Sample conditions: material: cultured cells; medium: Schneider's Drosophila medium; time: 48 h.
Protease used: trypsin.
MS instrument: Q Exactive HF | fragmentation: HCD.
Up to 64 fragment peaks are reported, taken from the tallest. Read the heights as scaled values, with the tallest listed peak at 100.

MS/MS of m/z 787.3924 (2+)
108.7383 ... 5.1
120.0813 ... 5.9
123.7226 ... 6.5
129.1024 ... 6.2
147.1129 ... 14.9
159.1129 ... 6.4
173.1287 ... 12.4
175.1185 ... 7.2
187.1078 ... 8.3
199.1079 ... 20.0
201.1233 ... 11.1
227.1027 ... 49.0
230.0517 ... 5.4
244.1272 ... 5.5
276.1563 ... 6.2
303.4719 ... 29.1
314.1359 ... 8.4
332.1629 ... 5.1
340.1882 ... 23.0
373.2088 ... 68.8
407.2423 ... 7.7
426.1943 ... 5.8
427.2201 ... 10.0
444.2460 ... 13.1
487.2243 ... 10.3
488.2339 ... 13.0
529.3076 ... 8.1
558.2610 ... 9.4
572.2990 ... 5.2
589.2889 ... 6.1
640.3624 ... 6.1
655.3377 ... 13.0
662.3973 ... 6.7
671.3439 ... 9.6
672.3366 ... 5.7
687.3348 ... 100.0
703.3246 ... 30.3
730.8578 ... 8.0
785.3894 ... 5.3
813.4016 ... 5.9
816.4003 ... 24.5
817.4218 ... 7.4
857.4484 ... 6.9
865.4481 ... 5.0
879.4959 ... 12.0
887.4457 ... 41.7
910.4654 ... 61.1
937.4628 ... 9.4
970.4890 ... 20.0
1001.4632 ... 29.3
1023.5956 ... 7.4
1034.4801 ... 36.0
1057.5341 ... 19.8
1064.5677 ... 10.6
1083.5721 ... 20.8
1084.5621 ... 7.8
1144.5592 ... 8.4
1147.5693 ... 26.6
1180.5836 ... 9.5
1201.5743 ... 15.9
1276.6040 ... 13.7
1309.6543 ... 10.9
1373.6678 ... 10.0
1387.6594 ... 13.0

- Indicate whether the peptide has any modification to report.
  Yes: oxidation on M6.

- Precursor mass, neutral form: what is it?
  Take the m/z, subtract 1.00728, multiply what remains by 2, and you get 1572.770 Da.

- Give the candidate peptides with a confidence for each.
  LSPELM[Oxidation]ALNTDPEK 99%

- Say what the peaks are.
  y1 147.11
y2 276.16
y3 373.21
y4 488.23
y5 589.29
y6 703.32
y7 816.40
y8 887.45
y9 1034.48
y10 1147.57
y11 1276.60
y12 1373.67
y13++ 730.86
b2 201.12
b4 427.22
b6 687.33
b11 1201.57
y1-H2O 129.10
y9-CH4SO 970.49
y10-CH4SO 1083.57
a2 173.13
internal PE-CO 199.11
internal PE 227.10
internal SPE 314.14
internal LM[Oxidation]A 332.16
internal PEL 340.19
internal PELM[Oxidation] 487.22
internal PELM[Oxidation]A 558.26
internal PELM[Oxidation]AL 671.34

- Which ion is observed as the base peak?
  You are looking at b6 at m/z 687.3348, which corresponds to the first 6 residues (LSPELM), charge 1+.